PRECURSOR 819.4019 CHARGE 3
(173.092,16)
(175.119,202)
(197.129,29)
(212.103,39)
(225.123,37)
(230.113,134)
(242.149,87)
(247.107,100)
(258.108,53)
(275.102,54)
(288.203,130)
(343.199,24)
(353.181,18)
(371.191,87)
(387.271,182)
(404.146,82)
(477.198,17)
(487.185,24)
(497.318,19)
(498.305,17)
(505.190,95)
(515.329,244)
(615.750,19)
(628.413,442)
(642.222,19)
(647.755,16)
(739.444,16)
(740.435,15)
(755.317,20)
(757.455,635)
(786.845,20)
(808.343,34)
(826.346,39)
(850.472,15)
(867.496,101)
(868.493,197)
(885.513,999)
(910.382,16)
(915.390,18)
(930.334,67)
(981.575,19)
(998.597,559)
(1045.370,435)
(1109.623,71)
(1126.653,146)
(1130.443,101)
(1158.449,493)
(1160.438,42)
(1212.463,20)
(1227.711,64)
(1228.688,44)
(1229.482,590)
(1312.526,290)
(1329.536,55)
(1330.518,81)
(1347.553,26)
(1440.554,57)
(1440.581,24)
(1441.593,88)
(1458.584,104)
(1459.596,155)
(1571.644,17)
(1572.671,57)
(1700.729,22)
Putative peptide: [Gln->pyro-Glu]-QYETC[Carbamidomethyl]QHDLATQLQELQVIR, 99%
Formula: C105H166N30O36S
Theoretical neutral mass: 2455.1802 Da
Explained intensity: 90%
Cleavages seen: 16 of 19
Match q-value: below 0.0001
Source protein: Transcriptional repressor Tup1 N-terminal domain-containing protein (SMACR_07111, A0A8S8ZQ94)
Position in protein: 37-56
Measured neutral mass: 2455.184 Da
What each peak is:
(173.092,16) (internal-AT)
(175.119,202) (y1)
(197.129,29) (?)
(212.103,39) (internal-TQ-H2O)
(225.123,37) (?)
(230.113,134) (internal-TQ)
(242.149,87) (internal-QL)
(247.107,100) (a2)
(258.108,53) (internal-QE)
(275.102,54) (b2)
(288.203,130) (y2)
(343.199,24) (internal-TQL)
(353.181,18) (internal-LQE-H2O)
(371.191,87) (internal-LQE)
(387.271,182) (y3)
(404.146,82) (b3)
(477.198,17) (a4)
(487.185,24) (b4-H2O)
(497.318,19) (y4-H2O)
(498.305,17) (y4-NH3)
(505.190,95) (b4)
(515.329,244) (y4)
(615.750,19) (?)
(628.413,442) (y5)
(642.222,19) (?)
(647.755,16) (?)
(739.444,16) (y6-H2O)
(740.435,15) (y6-NH3)
(755.317,20) (?)
(757.455,635) (y6)
(786.845,20) (?)
(808.343,34) (?)
(826.346,39) (?)
(850.472,15) (?)
(867.496,101) (y7-H2O)
(868.493,197) (y7-NH3)
(885.513,999) (y7)
(910.382,16) (?)
(915.390,18) (?)
(930.334,67) (b7)
(981.575,19) (y8-NH3)
(998.597,559) (y8)
(1045.370,435) (b8)
(1109.623,71) (y9-NH3)
(1126.653,146) (y9)
(1130.443,101) (?)
(1158.449,493) (b9)
(1160.438,42) (?)
(1212.463,20) (b10-NH3)
(1227.711,64) (y10)
(1228.688,44) (?)
(1229.482,590) (b10)
(1312.526,290) (b11-H2O)
(1329.536,55) (?)
(1330.518,81) (b11)
(1347.553,26) (?)
(1440.554,57) (?)
(1440.581,24) (b12-H2O)
(1441.593,88) (?)
(1458.584,104) (b12)
(1459.596,155) (b12 isotope)
(1571.644,17) (?)
(1572.671,57) (?)
(1700.729,22) (?)

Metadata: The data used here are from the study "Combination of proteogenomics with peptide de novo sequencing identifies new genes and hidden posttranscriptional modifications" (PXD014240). In terms of species, the sample is from Sordaria macrospora. Sample conditions: strain: R19027 (wild type); genotype: wild type; genome: PRJNA391581; material: mycelium; time: 7 days; medium: BMM liquid medium; method: trypsin digestion, pH 8. Proteolysis was carried out with trypsin.